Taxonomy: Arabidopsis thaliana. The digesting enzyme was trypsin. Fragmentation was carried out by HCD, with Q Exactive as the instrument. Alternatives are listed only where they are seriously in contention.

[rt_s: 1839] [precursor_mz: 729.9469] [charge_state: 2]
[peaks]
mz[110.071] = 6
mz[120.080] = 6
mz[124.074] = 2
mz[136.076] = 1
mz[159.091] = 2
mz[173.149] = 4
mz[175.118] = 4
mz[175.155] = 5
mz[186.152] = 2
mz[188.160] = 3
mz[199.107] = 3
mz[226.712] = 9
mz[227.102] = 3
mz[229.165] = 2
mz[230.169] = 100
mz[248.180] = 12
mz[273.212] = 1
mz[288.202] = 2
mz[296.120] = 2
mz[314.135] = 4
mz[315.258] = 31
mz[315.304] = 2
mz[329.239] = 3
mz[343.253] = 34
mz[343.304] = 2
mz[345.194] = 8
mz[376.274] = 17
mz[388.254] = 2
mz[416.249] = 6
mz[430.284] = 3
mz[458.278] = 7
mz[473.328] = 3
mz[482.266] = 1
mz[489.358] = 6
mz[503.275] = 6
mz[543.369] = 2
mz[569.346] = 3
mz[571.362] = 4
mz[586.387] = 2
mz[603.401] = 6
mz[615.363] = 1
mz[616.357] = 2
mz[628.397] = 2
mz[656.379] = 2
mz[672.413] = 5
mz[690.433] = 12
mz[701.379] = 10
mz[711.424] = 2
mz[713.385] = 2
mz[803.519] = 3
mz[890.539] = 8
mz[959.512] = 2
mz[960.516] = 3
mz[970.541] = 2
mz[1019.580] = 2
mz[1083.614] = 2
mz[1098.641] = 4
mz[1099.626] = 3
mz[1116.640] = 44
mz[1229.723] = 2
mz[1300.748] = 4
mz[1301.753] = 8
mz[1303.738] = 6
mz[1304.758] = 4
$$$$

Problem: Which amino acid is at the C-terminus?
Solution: Lysine, K.

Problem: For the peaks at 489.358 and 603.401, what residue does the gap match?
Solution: The gap amounts to 114.043; the matching residue is asparagine (N) at residue mass 114.043.

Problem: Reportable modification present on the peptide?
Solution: Yes, it is modified: a TMT 6/10/11-plex tag on the N-terminus and a TMT 6/10/11-plex tag on K9.

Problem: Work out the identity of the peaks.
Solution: y1 +K[+229.1629] 376.274, y2 +L 489.358, y3 +N 603.401, y4 +S 690.433, y5 +L 803.519, y6 +S 890.539, y7 +E 1019.580, y8 +P 1116.640, b1 +[+229.1629]-I 343.253, b3 +PE 569.346, b4 +S 656.379, b7 +LSN 970.541, b8 +L 1083.614, y4-H2O 672.413, y8-H2O 1098.641, y8-NH3 1099.626, a1 315.258, int PE-CO 199.107, int PE 227.102, int PES-H2O 296.120, int PES 314.135, tag ion 230.169

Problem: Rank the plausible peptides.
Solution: {"[+229.1629]-IPESLSNLK[+229.1629]": "99%"}

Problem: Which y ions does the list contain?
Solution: y1, y2, y3, y4, y5, y6, y7 and y8.

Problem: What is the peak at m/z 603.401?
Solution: The identity of the m/z 603.401 peak is y3: the last 3 residues (NLK), charge 1+.